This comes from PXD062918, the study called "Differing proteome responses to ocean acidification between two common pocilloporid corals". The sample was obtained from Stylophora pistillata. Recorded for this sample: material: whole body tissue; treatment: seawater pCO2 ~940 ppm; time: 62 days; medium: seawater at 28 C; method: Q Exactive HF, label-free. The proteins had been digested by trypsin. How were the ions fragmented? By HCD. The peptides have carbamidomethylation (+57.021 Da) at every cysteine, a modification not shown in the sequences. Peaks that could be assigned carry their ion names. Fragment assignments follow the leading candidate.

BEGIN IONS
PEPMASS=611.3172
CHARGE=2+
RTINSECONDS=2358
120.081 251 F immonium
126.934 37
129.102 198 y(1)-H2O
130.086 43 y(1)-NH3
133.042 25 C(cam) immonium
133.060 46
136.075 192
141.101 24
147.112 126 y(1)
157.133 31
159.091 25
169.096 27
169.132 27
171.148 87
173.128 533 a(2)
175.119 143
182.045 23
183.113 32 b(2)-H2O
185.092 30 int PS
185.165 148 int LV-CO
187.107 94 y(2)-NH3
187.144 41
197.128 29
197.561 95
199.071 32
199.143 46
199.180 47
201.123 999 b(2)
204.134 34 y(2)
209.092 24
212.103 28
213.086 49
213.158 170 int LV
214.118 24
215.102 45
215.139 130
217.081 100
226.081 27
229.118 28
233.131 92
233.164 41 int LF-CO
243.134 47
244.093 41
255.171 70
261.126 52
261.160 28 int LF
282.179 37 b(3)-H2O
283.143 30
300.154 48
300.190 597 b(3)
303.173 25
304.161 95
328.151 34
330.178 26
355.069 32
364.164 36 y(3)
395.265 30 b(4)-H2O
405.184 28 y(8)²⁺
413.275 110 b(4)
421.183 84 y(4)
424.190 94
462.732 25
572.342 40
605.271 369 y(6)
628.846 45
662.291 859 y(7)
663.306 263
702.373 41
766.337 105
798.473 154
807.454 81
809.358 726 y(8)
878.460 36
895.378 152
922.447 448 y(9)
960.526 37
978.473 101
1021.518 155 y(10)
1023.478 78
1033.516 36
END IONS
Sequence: SLVLFGPSGCGK
Certainty: very strong
Modifications: only the fixed ones
Chemical formula: C54H88N14O16S
Calculated monoisotopic mass: 1220.6223 Da
Explained intensity: 65%
Bond coverage: 9 of 11
Species: Stylophora pistillata